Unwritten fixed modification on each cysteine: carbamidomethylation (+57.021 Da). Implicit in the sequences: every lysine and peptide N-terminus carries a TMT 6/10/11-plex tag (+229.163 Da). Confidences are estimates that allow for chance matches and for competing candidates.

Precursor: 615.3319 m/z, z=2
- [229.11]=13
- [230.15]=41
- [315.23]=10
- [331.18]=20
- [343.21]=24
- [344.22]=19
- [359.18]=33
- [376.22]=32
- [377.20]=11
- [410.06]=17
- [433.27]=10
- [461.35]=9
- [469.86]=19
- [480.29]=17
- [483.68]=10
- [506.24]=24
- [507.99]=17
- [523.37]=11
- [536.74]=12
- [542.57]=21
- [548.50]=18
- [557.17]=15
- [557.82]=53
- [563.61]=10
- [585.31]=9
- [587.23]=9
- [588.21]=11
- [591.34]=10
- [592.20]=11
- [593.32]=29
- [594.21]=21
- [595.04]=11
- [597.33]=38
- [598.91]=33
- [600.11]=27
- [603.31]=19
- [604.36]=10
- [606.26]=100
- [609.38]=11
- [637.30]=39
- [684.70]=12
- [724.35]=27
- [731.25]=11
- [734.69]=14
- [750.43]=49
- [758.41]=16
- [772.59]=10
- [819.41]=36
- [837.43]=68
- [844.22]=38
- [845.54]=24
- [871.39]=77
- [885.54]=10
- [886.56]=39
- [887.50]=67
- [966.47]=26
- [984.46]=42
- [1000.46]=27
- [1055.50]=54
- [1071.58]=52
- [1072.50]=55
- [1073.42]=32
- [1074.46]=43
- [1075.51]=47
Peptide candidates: {"EFMLSFAR": 0.99}
Molecular formula: C54[13C]4H89N12[15N]O14S
Calculated monoisotopic mass: 1228.6477 Da
Share of listed intensity explained: 38%
From protein: SWI/SNF-related matrix-associated actin-dependent regulator of chromatin subfamily D member 1 (SMARCD1, Q96GM5)
Order taken from the database: none
Annotation: 606.26 is precursor-18^2 | 871.39 is y7 | 837.43 is b5 | 1055.50 is b7 | 750.43 is b4 | 984.46 is b6 | 637.30 is b3 | 819.41 is b5-18 | 359.18 is b1 | 593.32 is y5 | 724.35 is y6 | 966.47 is b6-18 | 506.24 is b2 | 331.18 is a1 | 480.29 is y4 | 229.11 is y2-17 | 609.38 is a3

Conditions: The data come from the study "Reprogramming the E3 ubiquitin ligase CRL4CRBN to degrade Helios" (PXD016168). In terms of species, the sample is from Homo sapiens. Conditions of this sample: run type: fraction series; strain: Jurkat; material: cells; health: T-cell acute lymphoblastic leukemia cell line; time: 4 hours; tmt channels: vehicle (DMSO) x3, ALV1 1 µM, ALV2 1 µM; fraction: 1. Proteins were digested with trypsin. MS2 spectra: CID, acquired on Orbitrap Fusion Lumos. Fragment m/z values are accurate only to about 0.5.